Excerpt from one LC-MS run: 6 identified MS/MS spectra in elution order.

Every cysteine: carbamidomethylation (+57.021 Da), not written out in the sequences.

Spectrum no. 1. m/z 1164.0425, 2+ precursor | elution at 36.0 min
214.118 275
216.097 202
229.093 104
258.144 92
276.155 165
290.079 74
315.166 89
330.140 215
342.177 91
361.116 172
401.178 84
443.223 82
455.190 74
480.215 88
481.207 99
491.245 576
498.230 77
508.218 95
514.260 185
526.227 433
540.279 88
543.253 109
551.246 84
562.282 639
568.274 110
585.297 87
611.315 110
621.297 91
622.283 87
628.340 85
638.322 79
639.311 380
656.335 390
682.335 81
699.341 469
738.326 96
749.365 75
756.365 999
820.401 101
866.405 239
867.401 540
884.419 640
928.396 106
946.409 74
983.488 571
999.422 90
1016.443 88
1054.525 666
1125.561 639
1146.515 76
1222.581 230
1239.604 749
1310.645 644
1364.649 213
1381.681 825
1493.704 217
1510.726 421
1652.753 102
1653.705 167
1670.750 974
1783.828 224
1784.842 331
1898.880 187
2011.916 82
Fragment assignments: 276.155: y2 +EK, 491.245: y4 +SQ, 562.282: y5 +A, 699.341: y6 +H, 756.365: y7 +G, 884.419: y8 +Q, 983.488: y9 +V, 1054.525: y10 +A, 1125.561: y11 +A, 1239.604: y12 +N, 1310.645: y13 +A, 1381.681: y14 +A, 1510.726: y15 +E, 1670.750: y16 +C, 1783.828: y17 +L, 2011.916: y19 +NN, 214.118: b3 +AAA, 315.166: b4 +T, 543.253: b6 +NN, 656.335: b7 +L, 1016.443: b10 +CEA, 258.144: y2-H2O, 866.405: y8-H2O, 867.401: y8-NH3, 1222.581: y12-NH3, 1364.649: y14-NH3, 682.335: y14-H2O++, 1493.704: y15-NH3, 1652.753: y16-H2O, 526.227: b6-NH3, 638.322: b7-H2O, 639.311: b7-NH3, 999.422: b10-NH3, 628.340: a7, 216.097: int. TN, 229.093: int. NN, 290.079: int. CE, 330.140: int. TNN, 342.177: int. NNL, 361.116: int. CEA, 401.178: int. ATNN, 443.223: int. TNNL, 1784.842: y17 iso1
Best hit: AAATNNLCEAANAAVQGHASQEK as its M+1 isotope (90%)
Elemental formula: C93H152N32O36S; Theoretical neutral mass: 2325.0768 Da

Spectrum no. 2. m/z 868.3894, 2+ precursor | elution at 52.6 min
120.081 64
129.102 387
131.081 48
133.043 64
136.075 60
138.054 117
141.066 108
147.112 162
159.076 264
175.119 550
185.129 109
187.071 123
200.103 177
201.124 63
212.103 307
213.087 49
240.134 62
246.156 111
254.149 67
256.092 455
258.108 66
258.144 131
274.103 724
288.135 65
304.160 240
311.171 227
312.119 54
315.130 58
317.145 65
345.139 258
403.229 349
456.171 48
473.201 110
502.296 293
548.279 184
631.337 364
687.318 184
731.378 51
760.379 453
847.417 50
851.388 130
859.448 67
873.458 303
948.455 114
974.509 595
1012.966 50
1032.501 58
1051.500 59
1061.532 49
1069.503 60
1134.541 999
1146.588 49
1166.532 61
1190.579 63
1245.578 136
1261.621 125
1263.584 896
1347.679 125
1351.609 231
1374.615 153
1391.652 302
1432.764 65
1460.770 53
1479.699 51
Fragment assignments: 175.119: y1 +R, 304.160: y2 +E, 403.229: y3 +V, 502.296: y4 +V, 631.337: y5 +E, 760.379: y6 +E, 873.458: y7 +L, 974.509: y8 +T, 1134.541: y9 +C, 1263.584: y10 +E, 1391.652: y11 +Q, 159.076: b2 +AS, 274.103: b3 +D, 345.139: b4 +A, 473.201: b5 +Q, 1245.578: y10-H2O, 1374.615: y11-NH3, 687.318: y11-H2O++, 141.066: b2-H2O, 256.092: b3-H2O, 456.171: b5-NH3, 131.081: a2, 317.145: a4, 187.071: int. DA, 200.103: int. AQ, 258.108: int. QE, 315.130: int. DAQ, 133.043: immonium C(cam)
Best hit: ASDAQECTLEEVVER (99%)
Elemental formula: C69H114N20O30S; Theoretical neutral mass: 1734.7730 Da

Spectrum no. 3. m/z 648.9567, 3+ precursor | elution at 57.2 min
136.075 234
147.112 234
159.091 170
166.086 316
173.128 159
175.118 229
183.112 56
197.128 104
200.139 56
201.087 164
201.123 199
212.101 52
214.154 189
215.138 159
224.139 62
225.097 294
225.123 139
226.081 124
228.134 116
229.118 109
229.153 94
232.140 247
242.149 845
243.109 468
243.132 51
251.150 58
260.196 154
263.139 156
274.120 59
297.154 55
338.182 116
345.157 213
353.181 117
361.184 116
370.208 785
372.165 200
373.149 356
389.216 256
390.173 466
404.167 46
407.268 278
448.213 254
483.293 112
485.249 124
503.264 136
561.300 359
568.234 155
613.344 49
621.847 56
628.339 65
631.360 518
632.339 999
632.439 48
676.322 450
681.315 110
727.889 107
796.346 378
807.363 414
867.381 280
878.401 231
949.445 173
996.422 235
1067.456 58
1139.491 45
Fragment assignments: 175.118: y1 +R, 232.140: y2 +G, 361.184: y3 +E, 448.213: y4 +S, 561.300: y5 +I, 676.322: y6 +D, 807.363: y7 +M, 878.401: y8 +A, 949.445: y9 +A, 225.097: b2 +SH, 338.182: b3 +I, 568.234: b5 +DD, 681.315: b6 +L, 796.346: b7 +D, 867.381: b8 +A, 996.422: b9 +E, 1067.456: b10 +A, 274.120: int. AAM
Best hit: SHIDDLDAEAAMDISEGR (99%)
Elemental formula: C78H125N23O33S; Theoretical neutral mass: 1943.8531 Da

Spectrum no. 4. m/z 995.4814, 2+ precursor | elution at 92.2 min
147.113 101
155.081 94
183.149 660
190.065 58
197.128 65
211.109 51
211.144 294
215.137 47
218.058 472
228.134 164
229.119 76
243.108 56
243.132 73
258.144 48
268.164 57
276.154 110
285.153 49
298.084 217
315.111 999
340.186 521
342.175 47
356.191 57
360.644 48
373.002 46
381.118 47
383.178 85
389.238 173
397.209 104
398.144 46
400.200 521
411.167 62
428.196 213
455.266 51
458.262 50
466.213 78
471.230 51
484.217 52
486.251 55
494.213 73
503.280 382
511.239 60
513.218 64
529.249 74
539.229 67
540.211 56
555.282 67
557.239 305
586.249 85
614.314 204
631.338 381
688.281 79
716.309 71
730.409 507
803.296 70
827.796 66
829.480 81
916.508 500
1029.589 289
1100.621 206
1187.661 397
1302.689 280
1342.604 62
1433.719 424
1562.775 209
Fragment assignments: 147.113: y1 +K, 276.154: y2 +E, 389.238: y3 +L, 503.280: y4 +N, 631.338: y5 +Q, 730.409: y6 +V, 829.480: y7 +V, 916.508: y8 +S, 1029.589: y9 +L, 1100.621: y10 +A, 1187.661: y11 +S, 1302.689: y12 +D, 1433.719: y13 +M, 1562.775: y14 +E, 218.058: b2 +CG, 315.111: b3 +P, 428.196: b4 +L, 557.239: b5 +E, 688.281: b6 +M, 803.296: b7 +D, 258.144: y2-H2O, 486.251: y4-NH3, 614.314: y5-NH3, 539.229: b5-H2O, 190.065: a2, 400.200: a4, 155.081: int. GP, 183.149: int. PL-CO, 211.144: int. PL, 215.137: int. LE-CO, 228.134: int. VQ, 243.108: int. QN, 243.132: int. LE, 268.164: int. GPL, 340.186: int. PLE, 342.175: int. VQN, 356.191: int. QNL, 397.209: int. GPLE, 586.249: int. PLEMD
Best hit: CGPLEMDSALSVVQNLEK (99%)
Elemental formula: C83H140N22O30S2; Theoretical neutral mass: 1988.9547 Da

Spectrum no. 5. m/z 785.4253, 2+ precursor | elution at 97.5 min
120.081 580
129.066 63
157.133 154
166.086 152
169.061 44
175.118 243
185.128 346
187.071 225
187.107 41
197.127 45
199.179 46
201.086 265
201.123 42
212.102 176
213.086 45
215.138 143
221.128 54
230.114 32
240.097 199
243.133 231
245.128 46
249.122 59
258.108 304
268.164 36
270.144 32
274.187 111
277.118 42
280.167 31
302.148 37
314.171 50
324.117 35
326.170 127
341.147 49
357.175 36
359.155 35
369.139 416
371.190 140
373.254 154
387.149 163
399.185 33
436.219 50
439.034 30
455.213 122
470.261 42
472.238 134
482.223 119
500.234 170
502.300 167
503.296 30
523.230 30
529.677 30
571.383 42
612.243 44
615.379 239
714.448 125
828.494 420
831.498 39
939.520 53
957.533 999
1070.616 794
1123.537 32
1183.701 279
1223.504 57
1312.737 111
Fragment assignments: 175.118: y1 +R, 274.187: y2 +V, 373.254: y3 +V, 502.300: y4 +E, 615.379: y5 +L, 714.448: y6 +V, 828.494: y7 +N, 957.533: y8 +E, 1070.616: y9 +I, 1183.701: y10 +L, 1312.737: y11 +E, 187.071: b2 +EG, 258.108: b3 +A, 387.149: b4 +E, 500.234: b5 +L, 939.520: y8-H2O, 470.261: y8-H2O++, 169.061: b2-H2O, 240.097: b3-H2O, 369.139: b4-H2O, 482.223: b5-H2O, 230.114: a3, 359.155: a4, 472.238: a5, 129.066: int. GA, 201.086: int. AE, 215.138: int. EL-CO, 243.133: int. EL, 314.171: int. AEL, 357.175: int. IEN, 371.190: int. GAEL
Best hit: EGAELIENVLEVVR (99%)
Elemental formula: C68H116N18O24; Theoretical neutral mass: 1568.8410 Da

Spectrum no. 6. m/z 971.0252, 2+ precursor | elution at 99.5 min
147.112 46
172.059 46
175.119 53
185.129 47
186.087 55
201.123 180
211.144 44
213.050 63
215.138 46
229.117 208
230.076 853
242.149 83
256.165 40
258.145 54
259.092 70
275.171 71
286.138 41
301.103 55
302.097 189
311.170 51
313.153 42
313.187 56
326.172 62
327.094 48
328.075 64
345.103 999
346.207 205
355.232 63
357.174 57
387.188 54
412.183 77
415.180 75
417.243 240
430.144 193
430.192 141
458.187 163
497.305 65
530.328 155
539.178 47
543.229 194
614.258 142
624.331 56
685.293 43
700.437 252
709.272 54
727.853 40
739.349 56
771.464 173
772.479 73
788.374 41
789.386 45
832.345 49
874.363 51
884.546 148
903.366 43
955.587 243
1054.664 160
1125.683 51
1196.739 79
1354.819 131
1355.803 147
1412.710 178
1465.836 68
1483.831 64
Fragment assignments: 147.112: y1 +K, 275.171: y2 +Q, 346.207: y3 +A, 417.243: y4 +A, 530.328: y5 +L, 700.437: y7 +GL, 771.464: y8 +A, 884.546: y9 +L, 955.587: y10 +A, 1054.664: y11 +V, 1125.683: y12 +A, 1196.739: y13 +A, 1354.819: y15 +GT, 230.076: b2 +ND, 345.103: b3 +D, 458.187: b4 +I, 258.145: y2-NH3, 1465.836: y16-NH3, 213.050: b2-NH3, 327.094: b3-H2O, 328.075: b3-NH3, 430.192: a4, 185.129: int. AL, 186.087: int. QG, 201.123: int. DI-CO, 229.117: int. DI, 242.149: int. IQ, 256.165: int. ALA, 313.187: int. AAVA, 355.232: int. AVAL, 357.174: int. DIQ
Best hit: NDDIQGTAAVALAGLLAAQK as its M+1 isotope (90%)
Elemental formula: C83H142N24O29; Theoretical neutral mass: 1939.0375 Da

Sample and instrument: Source species: Homo sapiens. Fragmentation: HCD.